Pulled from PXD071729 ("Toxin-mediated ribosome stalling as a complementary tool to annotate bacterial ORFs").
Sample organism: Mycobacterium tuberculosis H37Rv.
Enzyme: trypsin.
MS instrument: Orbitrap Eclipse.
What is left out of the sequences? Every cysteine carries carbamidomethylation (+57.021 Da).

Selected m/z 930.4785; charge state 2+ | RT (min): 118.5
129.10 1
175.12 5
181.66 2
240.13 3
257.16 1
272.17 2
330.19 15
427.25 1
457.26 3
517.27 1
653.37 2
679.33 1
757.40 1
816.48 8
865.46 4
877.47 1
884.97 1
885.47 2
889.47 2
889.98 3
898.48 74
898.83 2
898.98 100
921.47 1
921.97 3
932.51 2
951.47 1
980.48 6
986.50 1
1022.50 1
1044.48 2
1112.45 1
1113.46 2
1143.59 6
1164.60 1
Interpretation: GSLVGM(ox)RPDDLAVQMVR [0.60]
Measured neutral mass: 1858.942 Da
Identified fragments: 175.12 is y1; 240.13 is b3-H2O; 257.16 is y2-NH3; 457.26 is y8-H2O(2+); 653.37 is b7-CH4SO; 816.48 is y7; 865.46 is b9-CH4SO; 898.48 is precursor-CH4SO(2+); 898.98 is precursor-CH4SO(2+) isotope; 921.47 is precursor-H2O(2+); 921.97 is precursor-NH3(2+); 980.48 is b10-CH4SO; 1044.48 is b10; 1143.59 is y10; 1164.60 is b12-CH4SO